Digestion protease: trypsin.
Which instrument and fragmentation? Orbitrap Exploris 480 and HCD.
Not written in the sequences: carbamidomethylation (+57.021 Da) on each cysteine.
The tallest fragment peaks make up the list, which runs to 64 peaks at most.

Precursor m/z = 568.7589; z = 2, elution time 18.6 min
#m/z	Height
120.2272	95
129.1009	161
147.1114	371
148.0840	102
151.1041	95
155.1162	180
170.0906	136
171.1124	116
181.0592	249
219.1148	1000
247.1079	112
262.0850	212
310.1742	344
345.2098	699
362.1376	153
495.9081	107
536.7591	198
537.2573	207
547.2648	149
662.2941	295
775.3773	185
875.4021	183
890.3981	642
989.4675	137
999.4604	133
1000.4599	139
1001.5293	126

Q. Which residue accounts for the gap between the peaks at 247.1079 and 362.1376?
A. The separation is 115.0297, consistent with aspartate (D) at residue mass 115.0269.

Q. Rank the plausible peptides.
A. M[Oxidation]VDLDSDPTK (confidence 99%)

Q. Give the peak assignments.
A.
- a2, 219.1148
- y3, 345.2098
- y8, 890.3981
- y1, 147.1114
- y6, 662.2941
- prec-CH4SO++ 13C, 537.2573
- prec-CH4SO++, 536.7591
- y7, 775.3773
- y1-H2O, 129.1009
- b3, 362.1376
- y5, 547.2648
- y9, 989.4675
- b2, 247.1079